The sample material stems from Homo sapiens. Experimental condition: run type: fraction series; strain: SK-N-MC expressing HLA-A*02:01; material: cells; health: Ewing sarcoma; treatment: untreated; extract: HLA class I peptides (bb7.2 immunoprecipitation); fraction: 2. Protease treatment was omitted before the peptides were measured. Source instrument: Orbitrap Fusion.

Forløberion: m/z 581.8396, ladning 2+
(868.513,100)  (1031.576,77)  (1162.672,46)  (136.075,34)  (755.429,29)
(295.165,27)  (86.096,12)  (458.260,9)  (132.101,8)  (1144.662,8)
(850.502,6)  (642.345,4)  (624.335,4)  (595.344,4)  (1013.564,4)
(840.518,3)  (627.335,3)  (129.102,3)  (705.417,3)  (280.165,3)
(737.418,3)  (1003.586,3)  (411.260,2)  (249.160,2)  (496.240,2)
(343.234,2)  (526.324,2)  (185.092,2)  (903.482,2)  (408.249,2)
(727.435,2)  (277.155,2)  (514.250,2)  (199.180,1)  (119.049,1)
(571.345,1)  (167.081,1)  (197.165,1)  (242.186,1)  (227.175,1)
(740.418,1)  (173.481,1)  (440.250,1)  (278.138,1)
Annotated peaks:
132.101	y1
295.165	y2
408.249	y3
705.417	y6
242.186	b2
343.234	b3
458.260	b4
642.345	b6
755.429	b7
868.513	b8
1031.576	b9
277.155	y2-H2O
903.482	y8-H2O
440.250	b4-H2O
624.335	b6-H2O
737.418	b7-H2O
850.502	b8-H2O
1013.564	b9-H2O
727.435	a7
840.518	a8
1003.586	a9
1162.672	parent
167.081	internal PS-H2O
185.092	internal PS
199.180	internal LL-CO
227.175	internal LL
411.260	internal PSLL
86.096	Imm-L/I
136.075	Imm-Y
Possible sequences:
#1 KLTDPSLLYL - 0.99
Mods: none | Calculated monoisotopic mass: 1161.6645 Da | Precursor error: +0.1 ppm | Intensity explained: 91% | Backbone bonds with an ion: 7 of 9 | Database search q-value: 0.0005 | Protein: Exocyst complex component 3 (EXOC3, O60645) | Species: Homo sapiens | Neutral mass: 1161.665 Da